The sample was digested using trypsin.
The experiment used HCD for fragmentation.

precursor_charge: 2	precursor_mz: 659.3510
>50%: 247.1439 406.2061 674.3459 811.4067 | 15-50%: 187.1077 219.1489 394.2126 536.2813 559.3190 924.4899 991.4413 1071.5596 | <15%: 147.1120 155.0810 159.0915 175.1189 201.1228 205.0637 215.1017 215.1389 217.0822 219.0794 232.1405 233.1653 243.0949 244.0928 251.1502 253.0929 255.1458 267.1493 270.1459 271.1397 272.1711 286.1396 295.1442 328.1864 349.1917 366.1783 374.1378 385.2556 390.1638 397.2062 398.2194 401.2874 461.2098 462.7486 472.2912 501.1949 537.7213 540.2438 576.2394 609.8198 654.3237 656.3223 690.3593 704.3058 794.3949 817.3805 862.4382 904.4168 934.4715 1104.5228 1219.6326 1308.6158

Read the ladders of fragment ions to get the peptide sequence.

In neutral form, the 2+ precursor at m/z 659.3510 has a mass of 1316.687 Da.

Stepping through the y ions from the C-terminus, beginning from water plus a proton (19.018):
y1 175.1189: +156.1011 = R
y2 272.1711: +97.0522 = P
y3 385.2556: +113.0845 = L/I
y4 472.2912: +87.0356 = S
y5 559.3190: +87.0278 = S
y6 674.3459: +115.0269 = D
y7 811.4067: +137.0608 = H
y8 924.4899: +113.0832 = L/I
y9 1071.5596: +147.0697 = F
MH+ minus the last y ion: 246.14 = a gap (could be F + V, in either order)

b ladder, read from the N-terminal end, beginning with a proton (1.007):
b2 247.1439: +246.1366 = a gap (could be F + V, in either order)
b3 394.2126: +147.0687 = F

These steps get as far as <246.1366>FLHDSSLPR, leaving the gaps open. I and L are not distinguished.

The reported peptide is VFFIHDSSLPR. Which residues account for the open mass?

246.1366: VF, 246.137 by calculation
Total: 1316.688 Da calculated, 1316.687 Da from the precursor.

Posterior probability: 0.99
Peak identities: 175.1189 is y1; 272.1711 is y2; 385.2556 is y3; 472.2912 is y4; 559.3190 is y5; 674.3459 is y6; 811.4067 is y7; 406.2061 is y7++; 924.4899 is y8; 462.7486 is y8++; 1071.5596 is y9; 536.2813 is y9++; 609.8198 is y10++; 247.1439 is b2; 394.2126 is b3; 255.1458 is y2-NH3; 219.1489 is a2; 201.1228 is internal-SL; 251.1502 is internal-IH; 253.0929 is internal-HD; 267.1493 is internal-FF-CO; 295.1442 is internal-FF; 366.1783 is internal-IHD; 398.2194 is internal-FIH